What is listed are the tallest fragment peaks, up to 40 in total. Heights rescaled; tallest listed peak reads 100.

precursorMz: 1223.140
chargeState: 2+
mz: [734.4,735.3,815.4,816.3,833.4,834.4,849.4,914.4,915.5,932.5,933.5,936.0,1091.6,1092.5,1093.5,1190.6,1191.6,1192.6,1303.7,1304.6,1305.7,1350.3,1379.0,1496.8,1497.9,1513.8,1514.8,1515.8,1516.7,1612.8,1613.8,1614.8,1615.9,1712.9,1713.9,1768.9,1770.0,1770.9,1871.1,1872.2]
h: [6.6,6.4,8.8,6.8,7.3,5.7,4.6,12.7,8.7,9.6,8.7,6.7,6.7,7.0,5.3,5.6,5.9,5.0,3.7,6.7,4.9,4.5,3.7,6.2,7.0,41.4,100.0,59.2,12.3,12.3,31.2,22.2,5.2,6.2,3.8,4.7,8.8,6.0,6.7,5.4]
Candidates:
1) GEELFTGVVPILVELDGDVNGHK[Label:13C(6)15N(2)]	probable, 90%
Mods: a heavy SILAC label on K23 | Formula: C103[13C]6H173N25[15N]2O36 | Source protein: Green fluorescent protein (GFP, P42212) | Protein positions: 4-26 | Measured neutral mass: 2444.265 Da | Order taken from the database: G1-V8, P10-I11, E14-L15, D16-K23
Annotated peaks:
m/z 1513.8: y14
m/z 914.4: b9-H2O
m/z 1612.8: y15
m/z 932.5: b9
m/z 815.4: b8-H2O
m/z 915.5: b9-H2O+i
m/z 833.4: b8
m/z 1497.9: y14-NH3+i
m/z 1091.6: y10
m/z 1496.8: y14-NH3
m/z 1190.6: y11
m/z 849.4: y8
m/z 1303.7: y12

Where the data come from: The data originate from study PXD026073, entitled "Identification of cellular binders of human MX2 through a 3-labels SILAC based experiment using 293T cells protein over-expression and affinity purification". The sample is from Homo sapiens. Recorded for this sample: strain: 293T; material: cell lysate; extract: streptavidin affinity purification. Digestion was done with trypsin. For these measurements the instrument was LTQ Orbitrap Velos. Expect fragment mass errors of up to 0.5 m/z.